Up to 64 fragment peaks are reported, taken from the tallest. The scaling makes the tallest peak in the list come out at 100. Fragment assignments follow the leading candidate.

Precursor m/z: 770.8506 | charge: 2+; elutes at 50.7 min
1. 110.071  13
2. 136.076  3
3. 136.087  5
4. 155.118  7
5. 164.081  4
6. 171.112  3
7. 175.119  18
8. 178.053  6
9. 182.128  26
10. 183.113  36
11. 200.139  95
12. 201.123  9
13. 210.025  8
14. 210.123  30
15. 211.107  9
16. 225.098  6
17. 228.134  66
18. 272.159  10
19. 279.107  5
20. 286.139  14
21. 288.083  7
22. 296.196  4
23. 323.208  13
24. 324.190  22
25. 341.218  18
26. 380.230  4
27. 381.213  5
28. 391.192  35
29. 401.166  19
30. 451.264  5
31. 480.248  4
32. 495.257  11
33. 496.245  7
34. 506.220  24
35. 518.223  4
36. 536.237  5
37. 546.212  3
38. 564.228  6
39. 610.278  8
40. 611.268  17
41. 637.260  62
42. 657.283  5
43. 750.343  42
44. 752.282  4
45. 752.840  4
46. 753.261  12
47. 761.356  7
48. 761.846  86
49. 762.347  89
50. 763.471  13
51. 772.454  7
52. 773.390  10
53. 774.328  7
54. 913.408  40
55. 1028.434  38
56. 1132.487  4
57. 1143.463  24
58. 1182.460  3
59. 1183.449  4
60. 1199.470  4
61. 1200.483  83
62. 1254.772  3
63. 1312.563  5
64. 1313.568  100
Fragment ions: y11 (1313.57), a2 (200.14), precursor-18^2+ iso1 (762.35), precursor-18^2+ (761.85), y10 (1200.48), b2 (228.13), y5 (637.26), y6 (750.34), y7 (913.41), y8 (1028.43), y3 (391.19), b2-18 (210.12), y4 (506.22), y9 (1143.46), b3-17 (324.19), int LGN[+0.9840]D (401.17), y1 (175.12), b3 (341.22), b6-17 (611.27), int LGN[+0.9840] (286.14), b3-18 (323.21), b5-18 (495.26), b2-17 (211.11), b6-18 (610.28), int GN[+0.9840]D (288.08), b7-17 (774.33), b4-17 (381.21), y11^2+ (657.28), b4-18 (380.23), y10-17 (1183.45), b10-18 (1132.49), int LG (171.11), immonium Y (136.08)
Candidate sequences:
1. QVLGN[+0.9840]DYIMDSER | 99%
Modifications: deamidation on N5 | Matched intensity: 80% | Cleavages seen: 10 of 12 | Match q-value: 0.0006 | Source protein: Phycobilisome 32.1 kDa linker polypeptide, phycocyanin-associated, rod 1 (cpcC1, P73203) | Position in protein: 42-54 | Species: Synechocystis sp. | Observed mass: 1539.687 Da

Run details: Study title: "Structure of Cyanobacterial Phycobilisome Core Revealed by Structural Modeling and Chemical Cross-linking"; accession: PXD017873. The sample analysed here came from Synechocystis sp. PCC 6803 substr. GT-S. Conditions of this sample: treatment: BS3 chemical cross-linking. The protein sample was treated with trypsin for digestion. Recorded on Q Exactive HF.